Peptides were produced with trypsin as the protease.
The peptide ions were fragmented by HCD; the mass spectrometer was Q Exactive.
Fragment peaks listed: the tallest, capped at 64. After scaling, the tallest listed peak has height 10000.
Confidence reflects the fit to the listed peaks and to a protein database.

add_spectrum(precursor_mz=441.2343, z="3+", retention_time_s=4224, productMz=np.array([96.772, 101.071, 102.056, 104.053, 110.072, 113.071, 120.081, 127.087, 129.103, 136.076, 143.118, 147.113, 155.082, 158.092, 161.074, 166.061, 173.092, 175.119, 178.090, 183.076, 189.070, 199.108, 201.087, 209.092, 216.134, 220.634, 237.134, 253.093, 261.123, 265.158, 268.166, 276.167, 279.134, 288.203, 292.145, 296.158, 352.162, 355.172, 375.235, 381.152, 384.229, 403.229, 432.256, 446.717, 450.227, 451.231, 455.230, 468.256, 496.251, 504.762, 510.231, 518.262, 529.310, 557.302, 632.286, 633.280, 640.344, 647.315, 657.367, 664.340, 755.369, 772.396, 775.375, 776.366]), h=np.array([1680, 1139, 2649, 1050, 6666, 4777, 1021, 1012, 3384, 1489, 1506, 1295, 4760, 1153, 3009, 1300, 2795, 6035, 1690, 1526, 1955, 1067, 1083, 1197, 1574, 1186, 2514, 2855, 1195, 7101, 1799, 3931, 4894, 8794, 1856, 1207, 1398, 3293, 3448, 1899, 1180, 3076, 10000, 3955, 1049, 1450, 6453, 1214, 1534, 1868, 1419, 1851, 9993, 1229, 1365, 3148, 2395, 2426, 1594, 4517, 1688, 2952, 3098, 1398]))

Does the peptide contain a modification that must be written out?
No.

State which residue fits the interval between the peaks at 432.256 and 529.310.
Gap: 97.054 | Match: proline (P) | Residue mass: 97.053

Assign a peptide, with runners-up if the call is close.
EAIVHDQPGVTR
Estimated probability: 99%

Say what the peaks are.
101.071 imm. Q | 102.056 a1 | 110.072 imm. H | 127.087 internal PG-CO | 155.082 internal PG | 158.092 y1-NH3 | 173.092 a2 | 175.119 y1 | 183.076 b2-H2O | 201.087 b2 | 237.134 internal VH | 253.093 internal HD | 265.158 y5 2+ | 276.167 y2 | 296.158 b3-H2O | 352.162 internal VHD | 375.235 y3 | 381.152 internal HDQ | 432.256 y4 | 446.717 y8-NH3 2+ | 455.230 y8 2+ | 496.251 y9-NH3 2+ | 504.762 y9 2+ | 529.310 y5 | 640.344 y6-NH3 | 647.315 b6-H2O | 657.367 y6 | 755.369 y7-NH3 | 772.396 y7 | 775.375 b7-H2O